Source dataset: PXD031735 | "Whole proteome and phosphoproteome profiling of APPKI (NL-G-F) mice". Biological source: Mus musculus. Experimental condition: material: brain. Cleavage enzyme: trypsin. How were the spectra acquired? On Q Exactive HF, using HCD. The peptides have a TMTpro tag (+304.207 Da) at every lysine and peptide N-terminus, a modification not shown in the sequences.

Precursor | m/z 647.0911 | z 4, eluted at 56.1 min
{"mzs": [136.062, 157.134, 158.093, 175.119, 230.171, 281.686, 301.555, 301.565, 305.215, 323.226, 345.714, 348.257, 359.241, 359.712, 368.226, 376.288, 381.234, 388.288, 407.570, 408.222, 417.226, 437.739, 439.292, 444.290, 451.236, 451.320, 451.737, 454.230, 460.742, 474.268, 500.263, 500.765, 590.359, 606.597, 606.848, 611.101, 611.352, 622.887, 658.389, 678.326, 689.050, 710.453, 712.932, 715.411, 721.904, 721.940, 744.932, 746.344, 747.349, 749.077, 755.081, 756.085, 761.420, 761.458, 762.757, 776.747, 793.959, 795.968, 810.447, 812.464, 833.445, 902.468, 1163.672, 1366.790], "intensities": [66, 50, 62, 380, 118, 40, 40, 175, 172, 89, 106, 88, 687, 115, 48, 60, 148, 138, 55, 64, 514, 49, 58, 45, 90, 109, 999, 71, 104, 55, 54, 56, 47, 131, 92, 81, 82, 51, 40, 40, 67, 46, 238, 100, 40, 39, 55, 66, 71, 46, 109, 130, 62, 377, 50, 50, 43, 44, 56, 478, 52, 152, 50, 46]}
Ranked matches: {"REQDS[+79.9663]PPM[+15.9949]KPGALDAIR": 0.99}
Modifications: phosphorylation on S5 and oxidation on M8
Chemical formula: C95[13C]14H184N27[15N]4O36PS
Calculated monoisotopic mass: 2584.3330 Da
Precursor error: +0.9 ppm
Intensity explained: 56%
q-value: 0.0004
Protein match: Reticulon-1 (Rtn1, Q8K0T0)
Neutral mass: 2584.335 Da
Identified fragments:
175.12  y1
359.24  y3
474.27  y4
658.39  y6
715.41  y7
812.46  y8
622.89  y9^2+
744.93  y11^2+
590.36  b2
359.71  b3^2+
833.45  b4
417.23  b4^2+
158.09  y1-NH3
712.93  y11-CH4SO^2+
408.22  b4-H2O^2+
902.47  b5-H3PO4
451.74  b5-H3PO4^2+
500.26  b6-H3PO4^2+
454.23  int. PGALD
305.22  cleaved tag
500.77  b6-H3PO4^2+ 13C